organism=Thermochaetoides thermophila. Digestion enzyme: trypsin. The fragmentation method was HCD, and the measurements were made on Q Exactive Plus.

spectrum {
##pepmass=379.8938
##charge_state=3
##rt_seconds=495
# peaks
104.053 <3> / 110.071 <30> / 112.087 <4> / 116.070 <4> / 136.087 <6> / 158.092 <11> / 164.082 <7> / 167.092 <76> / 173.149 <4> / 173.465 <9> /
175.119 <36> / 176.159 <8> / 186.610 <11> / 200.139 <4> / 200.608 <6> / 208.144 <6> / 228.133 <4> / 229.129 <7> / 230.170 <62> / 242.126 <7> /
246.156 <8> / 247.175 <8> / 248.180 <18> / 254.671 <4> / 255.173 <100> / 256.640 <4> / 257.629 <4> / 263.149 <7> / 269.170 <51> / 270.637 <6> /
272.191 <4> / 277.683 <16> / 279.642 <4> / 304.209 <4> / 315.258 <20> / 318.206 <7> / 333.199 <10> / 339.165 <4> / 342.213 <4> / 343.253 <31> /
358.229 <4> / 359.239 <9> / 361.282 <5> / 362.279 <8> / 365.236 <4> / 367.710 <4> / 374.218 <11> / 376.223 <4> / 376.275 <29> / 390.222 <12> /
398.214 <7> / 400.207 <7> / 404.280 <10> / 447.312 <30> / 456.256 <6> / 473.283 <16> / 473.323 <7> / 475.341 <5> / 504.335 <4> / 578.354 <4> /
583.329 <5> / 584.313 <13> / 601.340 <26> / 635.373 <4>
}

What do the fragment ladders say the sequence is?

With a charge of 3+, the precursor at m/z 379.8938 amounts to 1136.660 Da as a neutral molecule.

y-ion series, C-terminus onward, starting at 19.018 (water plus a proton):
y1 175.119: +156.101 = R
y2 246.156: +71.037 = A
y3 359.239: +113.083 = L/I
y4 473.283: +114.044 = N
y5 601.340: +128.057 = Q
Taking the last y ion from MH+ leaves 536.33 = unidentified residues

Result: <gap 536.33>QNLAR, incomplete where a mass is shown. Leu and Ile weigh the same, so both are written L.

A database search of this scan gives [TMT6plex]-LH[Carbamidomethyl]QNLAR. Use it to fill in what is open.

The gap of 536.33 is [TMT6plex]-LH[Carbamidomethyl], calculated 536.327.
The whole peptide comes to 1136.662 Da, against 1136.660 measured.

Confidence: strong
Annotation: y1 = 175.119, y2 = 246.156, y3 = 359.239, y4 = 473.283, y5 = 601.340, y6^2+ = 398.214, b1 = 343.253, b2^2+ = 269.170, b3^2+ = 333.199, b4^2+ = 390.222, y1-NH3 = 158.092, y2-NH3 = 229.129, y3-NH3 = 342.213, y4-NH3 = 456.256, y5-NH3 = 584.313, a1 = 315.258, prec-NH3^3+ = 374.218, imm(H) = 110.071, imm(R-NH3) = 112.087, intact tag = 230.170